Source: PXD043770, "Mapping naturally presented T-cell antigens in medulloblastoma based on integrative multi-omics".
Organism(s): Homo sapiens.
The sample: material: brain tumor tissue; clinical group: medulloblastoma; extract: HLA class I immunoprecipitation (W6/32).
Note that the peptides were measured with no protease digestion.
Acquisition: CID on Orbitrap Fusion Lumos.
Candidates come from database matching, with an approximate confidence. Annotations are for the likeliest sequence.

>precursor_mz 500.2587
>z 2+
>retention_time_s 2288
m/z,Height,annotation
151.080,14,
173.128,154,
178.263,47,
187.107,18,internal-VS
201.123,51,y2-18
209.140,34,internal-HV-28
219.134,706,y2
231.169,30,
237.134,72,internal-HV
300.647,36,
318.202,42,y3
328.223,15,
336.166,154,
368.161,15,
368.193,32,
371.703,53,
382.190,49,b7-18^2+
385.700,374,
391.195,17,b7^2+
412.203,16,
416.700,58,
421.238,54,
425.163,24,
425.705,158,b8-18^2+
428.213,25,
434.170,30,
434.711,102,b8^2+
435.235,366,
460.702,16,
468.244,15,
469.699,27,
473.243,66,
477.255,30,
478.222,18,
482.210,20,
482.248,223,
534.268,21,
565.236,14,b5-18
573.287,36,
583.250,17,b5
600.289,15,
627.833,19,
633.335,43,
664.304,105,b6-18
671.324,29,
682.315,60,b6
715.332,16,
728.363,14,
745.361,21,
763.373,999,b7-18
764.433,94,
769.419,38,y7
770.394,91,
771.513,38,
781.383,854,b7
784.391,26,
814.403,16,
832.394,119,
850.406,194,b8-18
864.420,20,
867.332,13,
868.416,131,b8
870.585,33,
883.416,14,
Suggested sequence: ETTNHVVSI
Assignment confidence: 0.99
Modified residues: none | Elemental formula: C42H70N12O16 | Precursor mass error: -0.4 ppm | Cleavages seen: 5 of 8 | Protein match: Zinc fingers and homeoboxes protein 2 (ZHX2, Q9Y6X8) | Organism: Homo sapiens | Measured neutral mass: 998.503 Da